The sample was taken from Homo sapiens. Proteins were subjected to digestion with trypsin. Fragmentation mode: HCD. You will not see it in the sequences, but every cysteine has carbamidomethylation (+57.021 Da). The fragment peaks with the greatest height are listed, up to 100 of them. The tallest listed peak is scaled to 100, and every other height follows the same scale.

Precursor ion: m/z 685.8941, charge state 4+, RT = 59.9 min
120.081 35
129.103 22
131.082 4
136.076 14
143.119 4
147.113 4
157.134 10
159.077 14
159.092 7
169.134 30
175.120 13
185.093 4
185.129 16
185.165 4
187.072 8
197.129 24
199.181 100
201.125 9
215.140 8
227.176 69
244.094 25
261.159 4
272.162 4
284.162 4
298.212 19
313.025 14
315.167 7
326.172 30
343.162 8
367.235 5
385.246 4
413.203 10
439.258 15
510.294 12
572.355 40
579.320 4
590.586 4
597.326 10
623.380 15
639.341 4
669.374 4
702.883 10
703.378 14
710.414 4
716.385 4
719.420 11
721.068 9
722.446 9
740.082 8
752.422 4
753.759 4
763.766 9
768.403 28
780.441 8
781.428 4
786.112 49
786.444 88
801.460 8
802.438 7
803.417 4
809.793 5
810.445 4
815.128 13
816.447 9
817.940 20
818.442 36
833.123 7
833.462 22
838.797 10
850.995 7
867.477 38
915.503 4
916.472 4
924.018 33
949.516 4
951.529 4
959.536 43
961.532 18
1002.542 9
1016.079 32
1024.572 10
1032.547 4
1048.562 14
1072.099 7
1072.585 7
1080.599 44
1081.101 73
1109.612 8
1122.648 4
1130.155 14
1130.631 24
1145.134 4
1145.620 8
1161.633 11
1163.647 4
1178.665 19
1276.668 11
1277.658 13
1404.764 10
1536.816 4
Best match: ILASPVELALVVMKDLSQNFPTKAR (prob. 0.99)
Modified residues: none
Chemical formula: C124H210N32O35S
Error: +4.2 ppm
Matched intensity: 75%
Bond coverage: 20 of 24
Protein's organism: Homo sapiens
Precursor neutral mass: 2739.547 Da
Residues whose order the peaks leave open: P21-A24
Assigned peaks: {"imm. F": 120.081, "internal AS-CO": 131.082, "internal LA-CO": 157.134, "internal AS": 159.077, "internal PV-CO": 169.134, "y1+": 175.120, "internal SP": 185.093, "internal LA": 185.129, "internal PV": 197.129, "a2+": 199.181, "internal LS": 201.125, "b2+": 227.176, "internal LAS": 272.162, "internal SPV": 284.162, "b3+": 298.212, "internal PVE": 326.172, "b4-H2O+": 367.235, "b4+": 385.246, "internal SPVE": 413.203, "internal PVEL": 439.258, "internal PVELA": 510.294, "y5+": 572.355, "internal PVELAL": 623.380, "y12++": 702.883, "b7+": 710.414, "y6+": 719.420, "y20+++": 753.759, "y13++": 768.403, "y21+++": 786.112, "y21+++ 13C": 786.444, "y22+++": 815.128, "y7-NH3+": 816.447, "y14++": 817.940, "y14++ 13C": 818.442, "y7+": 833.462, "y23+++": 838.797, "y15++": 867.477, "y16-NH3++": 915.503, "y16++": 924.018, "y17++": 959.536, "y8+": 961.532, "y18++": 1016.079, "y9+": 1048.562, "y19-NH3++": 1072.099, "y19++": 1080.599, "y19++ 13C": 1081.101, "y10+": 1161.633, "y21++": 1178.665, "y11+": 1276.668, "y12+": 1404.764}